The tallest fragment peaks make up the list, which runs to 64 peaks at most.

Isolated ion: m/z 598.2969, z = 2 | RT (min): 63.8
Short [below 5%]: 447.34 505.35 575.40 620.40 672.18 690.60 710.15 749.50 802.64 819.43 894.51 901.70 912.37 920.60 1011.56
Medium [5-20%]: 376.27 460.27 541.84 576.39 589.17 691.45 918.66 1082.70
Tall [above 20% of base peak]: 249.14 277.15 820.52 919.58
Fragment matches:
447.34,y3
576.39,y4
691.45,y5
820.52,y6
919.58,y7
460.27,y7 2+
1082.70,y8
541.84,y8 2+
277.15,b2
376.27,b3
505.35,b4
620.40,b5
749.50,b6
1011.56,b8
894.51,b7-H2O
249.14,a2
920.60,y7 13C
Best candidate: IYVEDEYVR[+10.0083]
Certainty: 99%
Error: -0.3 ppm
Bond coverage: 7 of 8
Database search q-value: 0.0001
Protein: Probable branched-chain-amino-acid aminotransferase (ilvE, P63512)
Position in protein: 178-186
Residues whose order the peaks leave open: Y7-V8

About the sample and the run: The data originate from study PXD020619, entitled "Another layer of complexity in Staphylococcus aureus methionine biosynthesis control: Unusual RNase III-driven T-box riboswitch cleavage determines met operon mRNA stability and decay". The sample was prepared from Staphylococcus aureus subsp. aureus str. Newman. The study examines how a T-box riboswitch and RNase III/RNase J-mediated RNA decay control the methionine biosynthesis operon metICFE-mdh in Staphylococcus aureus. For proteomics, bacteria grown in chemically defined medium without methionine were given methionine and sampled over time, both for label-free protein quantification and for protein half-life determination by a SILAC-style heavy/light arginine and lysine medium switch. The protein sample was treated with trypsin for digestion. Fragmentation = CID. The fragment scans are low resolution (about ±0.5 m/z).